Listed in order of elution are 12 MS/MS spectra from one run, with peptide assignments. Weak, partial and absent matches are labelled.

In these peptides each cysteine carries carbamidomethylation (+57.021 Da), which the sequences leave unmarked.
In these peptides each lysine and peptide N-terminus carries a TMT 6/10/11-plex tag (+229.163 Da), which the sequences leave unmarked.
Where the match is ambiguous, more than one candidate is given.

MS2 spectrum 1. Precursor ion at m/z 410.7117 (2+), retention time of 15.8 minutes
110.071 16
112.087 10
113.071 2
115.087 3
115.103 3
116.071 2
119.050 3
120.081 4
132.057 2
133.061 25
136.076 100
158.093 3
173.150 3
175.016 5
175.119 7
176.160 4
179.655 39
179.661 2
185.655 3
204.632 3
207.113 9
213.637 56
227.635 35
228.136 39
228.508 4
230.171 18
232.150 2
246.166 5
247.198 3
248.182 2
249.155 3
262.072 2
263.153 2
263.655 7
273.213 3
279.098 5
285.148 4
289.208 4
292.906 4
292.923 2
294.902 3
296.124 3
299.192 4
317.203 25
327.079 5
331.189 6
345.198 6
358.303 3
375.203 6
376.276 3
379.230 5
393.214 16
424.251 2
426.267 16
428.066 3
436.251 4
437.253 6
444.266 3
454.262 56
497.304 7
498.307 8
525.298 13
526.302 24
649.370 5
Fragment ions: -
Likeliest peptide: not identified

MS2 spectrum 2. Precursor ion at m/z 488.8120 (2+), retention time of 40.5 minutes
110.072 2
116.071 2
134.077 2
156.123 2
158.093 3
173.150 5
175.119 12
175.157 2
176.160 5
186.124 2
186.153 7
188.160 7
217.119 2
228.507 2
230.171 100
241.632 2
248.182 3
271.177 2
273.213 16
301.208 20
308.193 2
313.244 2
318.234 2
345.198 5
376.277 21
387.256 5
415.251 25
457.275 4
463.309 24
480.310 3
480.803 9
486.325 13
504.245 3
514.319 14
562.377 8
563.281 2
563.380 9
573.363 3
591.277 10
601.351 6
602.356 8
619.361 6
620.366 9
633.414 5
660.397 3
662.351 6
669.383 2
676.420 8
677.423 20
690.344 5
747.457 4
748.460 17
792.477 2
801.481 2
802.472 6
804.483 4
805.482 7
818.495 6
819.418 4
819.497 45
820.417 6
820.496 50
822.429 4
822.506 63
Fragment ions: -
Likeliest peptide: unknown

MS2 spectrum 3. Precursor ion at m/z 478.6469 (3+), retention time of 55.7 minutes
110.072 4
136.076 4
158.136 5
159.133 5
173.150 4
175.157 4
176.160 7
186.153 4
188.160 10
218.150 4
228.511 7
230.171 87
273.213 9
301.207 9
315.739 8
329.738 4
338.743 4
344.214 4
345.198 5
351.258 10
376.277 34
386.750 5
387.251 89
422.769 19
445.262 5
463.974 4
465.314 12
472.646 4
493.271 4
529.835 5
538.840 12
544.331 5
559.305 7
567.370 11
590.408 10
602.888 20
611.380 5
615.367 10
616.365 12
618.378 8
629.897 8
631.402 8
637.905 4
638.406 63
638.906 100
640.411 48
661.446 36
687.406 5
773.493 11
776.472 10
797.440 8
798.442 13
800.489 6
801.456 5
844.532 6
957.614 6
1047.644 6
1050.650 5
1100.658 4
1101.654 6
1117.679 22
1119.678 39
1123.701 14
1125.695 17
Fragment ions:
b3++: 387.251
whole tag: 230.171
y4: 661.446
y1: 376.277
b4++: 422.769
b3: 773.493
y6++: 567.370
y3: 590.408
y5: 776.472
a1: 273.213
b1: 301.207
b5: 957.614
b4: 844.532
b6++: 529.835
int KDA: 544.331
precursor-H2O+++: 472.646
b2++: 329.738
Likeliest peptide: AKDALTK
How sure: probable

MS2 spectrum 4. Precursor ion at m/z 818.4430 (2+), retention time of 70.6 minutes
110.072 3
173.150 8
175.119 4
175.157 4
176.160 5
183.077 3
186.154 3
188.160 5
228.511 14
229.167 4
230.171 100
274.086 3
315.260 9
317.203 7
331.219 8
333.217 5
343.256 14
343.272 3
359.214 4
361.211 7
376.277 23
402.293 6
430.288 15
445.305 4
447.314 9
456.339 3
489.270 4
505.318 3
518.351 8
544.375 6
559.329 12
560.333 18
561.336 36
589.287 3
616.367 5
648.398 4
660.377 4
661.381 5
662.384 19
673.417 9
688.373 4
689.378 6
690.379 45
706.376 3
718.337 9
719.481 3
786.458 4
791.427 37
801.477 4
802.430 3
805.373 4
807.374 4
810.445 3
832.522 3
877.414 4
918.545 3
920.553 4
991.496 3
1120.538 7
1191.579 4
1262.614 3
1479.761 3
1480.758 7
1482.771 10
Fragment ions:
whole tag: 230.171
y1: 376.277
y2-NH3: 430.288
y2: 447.314
b4: 718.337
y3: 518.351
b1: 361.211
a1: 333.217
b5: 805.373
b2: 489.270
y7: 918.545
Likeliest peptide: MQNDSALEAAK
How sure: probable

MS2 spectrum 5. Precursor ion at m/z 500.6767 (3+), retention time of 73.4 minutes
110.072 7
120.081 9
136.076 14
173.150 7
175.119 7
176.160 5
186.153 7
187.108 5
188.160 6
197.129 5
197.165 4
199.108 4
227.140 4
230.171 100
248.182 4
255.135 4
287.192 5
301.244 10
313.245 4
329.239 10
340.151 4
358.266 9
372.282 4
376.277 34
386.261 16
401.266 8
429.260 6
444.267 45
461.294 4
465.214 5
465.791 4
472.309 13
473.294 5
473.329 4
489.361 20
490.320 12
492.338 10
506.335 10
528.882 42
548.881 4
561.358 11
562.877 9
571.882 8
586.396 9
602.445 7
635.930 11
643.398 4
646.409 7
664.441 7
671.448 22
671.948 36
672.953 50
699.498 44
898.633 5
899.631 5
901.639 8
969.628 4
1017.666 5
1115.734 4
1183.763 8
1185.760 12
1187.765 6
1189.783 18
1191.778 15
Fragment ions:
whole tag: 230.171
b2: 444.267
y4: 699.498
y5++: 528.882
y1: 376.277
y2: 489.361
b5++: 506.335
a1: 301.244
b1: 329.239
b6++: 562.877
y6++: 586.396
y1-H2O: 358.266
b3++: 401.266
y3: 602.445
Likeliest peptide: VDKPLLK
How sure: secure

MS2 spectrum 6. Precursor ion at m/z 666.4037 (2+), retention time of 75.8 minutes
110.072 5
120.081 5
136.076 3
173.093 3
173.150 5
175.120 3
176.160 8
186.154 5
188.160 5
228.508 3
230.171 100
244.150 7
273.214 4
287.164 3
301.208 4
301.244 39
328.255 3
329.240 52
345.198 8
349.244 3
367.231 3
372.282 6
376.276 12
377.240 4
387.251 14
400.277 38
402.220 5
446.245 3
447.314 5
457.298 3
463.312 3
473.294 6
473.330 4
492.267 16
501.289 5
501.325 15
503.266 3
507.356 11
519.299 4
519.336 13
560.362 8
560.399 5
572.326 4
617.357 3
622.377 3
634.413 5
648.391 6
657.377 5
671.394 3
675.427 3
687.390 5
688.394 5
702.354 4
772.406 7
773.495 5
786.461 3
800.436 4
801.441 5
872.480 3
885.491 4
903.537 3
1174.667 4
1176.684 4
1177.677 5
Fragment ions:
whole tag: 230.171
y1: 376.276
b5: 772.406
b4: 657.377
y2: 447.314
y3: 560.399
b1: 301.208
a1: 273.214
b6: 885.491
y6: 903.537
y4: 675.427
Likeliest peptide: AQLDDIAK
How sure: probable

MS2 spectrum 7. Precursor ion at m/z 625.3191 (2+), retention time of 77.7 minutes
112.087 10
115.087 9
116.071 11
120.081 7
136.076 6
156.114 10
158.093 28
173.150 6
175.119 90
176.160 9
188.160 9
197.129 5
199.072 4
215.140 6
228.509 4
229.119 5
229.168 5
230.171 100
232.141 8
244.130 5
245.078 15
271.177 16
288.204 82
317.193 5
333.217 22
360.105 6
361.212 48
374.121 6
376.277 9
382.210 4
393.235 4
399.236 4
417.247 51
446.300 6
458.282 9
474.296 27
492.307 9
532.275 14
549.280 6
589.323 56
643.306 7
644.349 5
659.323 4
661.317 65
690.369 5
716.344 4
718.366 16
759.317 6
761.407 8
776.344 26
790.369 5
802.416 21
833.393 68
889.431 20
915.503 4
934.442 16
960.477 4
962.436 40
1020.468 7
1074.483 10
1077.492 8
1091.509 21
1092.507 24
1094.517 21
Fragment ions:
whole tag: 230.171
y1: 175.119
y2: 288.204
b5: 833.393
y5: 661.317
b3: 589.323
y3: 417.247
b6: 962.436
y1-NH3: 158.093
b4: 718.366
a6: 934.442
y2-NH3: 271.177
int ED: 245.078
y4: 532.275
imm(R-NH3): 112.087
b2: 458.282
y5-H2O: 643.306
int EDE: 374.121
a4: 690.369
y3-H2O: 399.236
Likeliest peptide: DLMEDELR
How sure: uncertain

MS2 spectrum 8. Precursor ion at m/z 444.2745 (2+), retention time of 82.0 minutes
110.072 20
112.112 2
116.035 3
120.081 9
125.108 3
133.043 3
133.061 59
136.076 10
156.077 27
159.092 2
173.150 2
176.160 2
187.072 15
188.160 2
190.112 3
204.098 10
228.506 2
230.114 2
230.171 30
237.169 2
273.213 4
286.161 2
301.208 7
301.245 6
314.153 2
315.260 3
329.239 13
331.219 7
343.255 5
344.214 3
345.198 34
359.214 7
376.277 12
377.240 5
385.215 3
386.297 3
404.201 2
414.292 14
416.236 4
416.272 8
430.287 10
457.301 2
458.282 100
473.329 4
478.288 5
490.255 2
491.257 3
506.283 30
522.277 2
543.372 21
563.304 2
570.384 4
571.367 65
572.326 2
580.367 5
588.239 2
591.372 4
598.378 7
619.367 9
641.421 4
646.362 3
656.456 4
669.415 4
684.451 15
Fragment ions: -
Likeliest peptide: unidentified

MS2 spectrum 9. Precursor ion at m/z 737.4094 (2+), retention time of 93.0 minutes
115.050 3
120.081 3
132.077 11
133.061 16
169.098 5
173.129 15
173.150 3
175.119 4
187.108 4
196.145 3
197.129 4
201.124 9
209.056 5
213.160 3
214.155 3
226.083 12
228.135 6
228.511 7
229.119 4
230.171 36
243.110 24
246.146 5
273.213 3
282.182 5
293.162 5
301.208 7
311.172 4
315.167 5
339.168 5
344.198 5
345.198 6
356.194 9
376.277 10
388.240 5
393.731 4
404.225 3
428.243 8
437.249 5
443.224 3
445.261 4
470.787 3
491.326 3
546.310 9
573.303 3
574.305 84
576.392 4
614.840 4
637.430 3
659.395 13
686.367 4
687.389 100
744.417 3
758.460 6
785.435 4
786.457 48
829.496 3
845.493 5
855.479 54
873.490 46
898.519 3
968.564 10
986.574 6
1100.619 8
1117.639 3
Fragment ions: -
Likeliest peptide: unidentified

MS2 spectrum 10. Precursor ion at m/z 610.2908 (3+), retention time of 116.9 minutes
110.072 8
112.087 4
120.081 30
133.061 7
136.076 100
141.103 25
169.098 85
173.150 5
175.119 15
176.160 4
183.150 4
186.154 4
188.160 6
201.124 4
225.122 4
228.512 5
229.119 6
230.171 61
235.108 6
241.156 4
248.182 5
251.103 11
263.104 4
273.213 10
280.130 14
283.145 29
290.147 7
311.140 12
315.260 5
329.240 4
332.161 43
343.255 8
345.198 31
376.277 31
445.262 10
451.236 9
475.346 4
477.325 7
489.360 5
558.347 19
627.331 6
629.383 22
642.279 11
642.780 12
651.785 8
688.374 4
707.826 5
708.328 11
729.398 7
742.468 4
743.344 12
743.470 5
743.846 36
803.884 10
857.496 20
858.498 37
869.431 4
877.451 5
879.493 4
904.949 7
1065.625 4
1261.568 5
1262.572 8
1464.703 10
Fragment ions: -
Likeliest peptide: no reliable match

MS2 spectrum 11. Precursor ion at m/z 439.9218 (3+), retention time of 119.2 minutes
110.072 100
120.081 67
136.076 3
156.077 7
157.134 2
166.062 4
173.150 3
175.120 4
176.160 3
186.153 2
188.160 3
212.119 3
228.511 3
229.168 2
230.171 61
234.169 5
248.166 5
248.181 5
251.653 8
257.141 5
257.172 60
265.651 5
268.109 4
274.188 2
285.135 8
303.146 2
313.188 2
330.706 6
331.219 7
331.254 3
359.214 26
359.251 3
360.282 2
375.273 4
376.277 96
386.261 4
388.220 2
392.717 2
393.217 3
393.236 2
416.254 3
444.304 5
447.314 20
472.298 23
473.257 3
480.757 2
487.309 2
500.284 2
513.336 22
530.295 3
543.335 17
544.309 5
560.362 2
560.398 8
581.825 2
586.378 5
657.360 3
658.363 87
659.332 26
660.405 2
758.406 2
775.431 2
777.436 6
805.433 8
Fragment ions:
imm(H): 110.072
y1: 376.277
b4: 658.363
imm(F): 120.081
whole tag: 230.171
y2++: 257.172
b1: 359.214
b2: 472.298
y2: 513.336
b3: 543.335
b5: 805.433
int FH: 285.135
a1: 331.219
a5: 777.436
y3++: 330.706
int FH-CO: 257.141
a2: 444.304
y1-NH3: 359.251
y3: 660.405
y4-NH3: 758.406
y4++: 388.220
y4: 775.431
Likeliest peptide: ELADFHK
How sure: secure

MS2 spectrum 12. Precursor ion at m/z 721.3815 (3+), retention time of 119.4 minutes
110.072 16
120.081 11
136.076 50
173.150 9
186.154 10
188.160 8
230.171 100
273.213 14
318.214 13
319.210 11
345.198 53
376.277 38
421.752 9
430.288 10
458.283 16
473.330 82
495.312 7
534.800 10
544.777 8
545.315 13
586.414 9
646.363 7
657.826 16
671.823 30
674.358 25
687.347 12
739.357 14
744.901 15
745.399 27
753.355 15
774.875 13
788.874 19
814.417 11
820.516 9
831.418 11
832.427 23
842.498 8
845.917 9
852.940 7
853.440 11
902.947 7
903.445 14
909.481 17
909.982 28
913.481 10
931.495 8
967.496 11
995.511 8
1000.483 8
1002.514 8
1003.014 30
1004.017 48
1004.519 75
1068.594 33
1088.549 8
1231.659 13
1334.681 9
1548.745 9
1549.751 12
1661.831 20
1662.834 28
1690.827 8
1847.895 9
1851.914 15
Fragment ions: -
Likeliest peptide: none found

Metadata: Sample from Saccharomyces cerevisiae. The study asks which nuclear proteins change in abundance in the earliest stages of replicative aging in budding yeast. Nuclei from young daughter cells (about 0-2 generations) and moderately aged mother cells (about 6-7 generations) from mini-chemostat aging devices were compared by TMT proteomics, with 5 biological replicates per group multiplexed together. Conditions of this sample: strain: BY4743 (diploid); material: isolated nuclei. The peptides result from digestion with trypsin. These spectra were measured on Q Exactive.